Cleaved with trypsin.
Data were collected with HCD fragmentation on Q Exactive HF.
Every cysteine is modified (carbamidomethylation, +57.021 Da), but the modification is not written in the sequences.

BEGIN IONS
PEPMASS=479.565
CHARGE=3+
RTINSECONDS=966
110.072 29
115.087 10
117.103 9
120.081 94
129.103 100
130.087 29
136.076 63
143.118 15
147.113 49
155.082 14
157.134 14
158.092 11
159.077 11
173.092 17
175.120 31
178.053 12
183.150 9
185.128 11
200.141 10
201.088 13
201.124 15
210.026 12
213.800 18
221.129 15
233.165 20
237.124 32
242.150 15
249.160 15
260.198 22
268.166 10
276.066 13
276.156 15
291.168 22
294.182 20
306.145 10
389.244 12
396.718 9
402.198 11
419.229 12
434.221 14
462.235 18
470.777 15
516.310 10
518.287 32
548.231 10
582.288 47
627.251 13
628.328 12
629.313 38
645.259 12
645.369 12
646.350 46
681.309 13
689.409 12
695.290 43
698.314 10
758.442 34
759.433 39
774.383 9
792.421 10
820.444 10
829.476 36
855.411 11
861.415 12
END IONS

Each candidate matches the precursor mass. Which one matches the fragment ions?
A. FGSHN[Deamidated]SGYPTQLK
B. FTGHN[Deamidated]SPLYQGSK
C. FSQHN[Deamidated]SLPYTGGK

B. The matched b and y ions number 2 for A, 9 for B and 1 for C.

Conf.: 95%
Peak annotations: 110.072 imm H | 120.081 imm F | 129.103 y1-H2O | 130.087 y1-NH3 | 136.076 imm Y | 147.113 y1 | 221.129 a2 | 291.168 y3 | 306.145 b3 | 396.718 y7^2 | 402.198 y4-NH3 | 419.229 y4 | 462.235 int LYQG | 582.288 y5 | 627.251 b6-H2O | 645.259 b6 | 792.421 y7 | 855.411 b8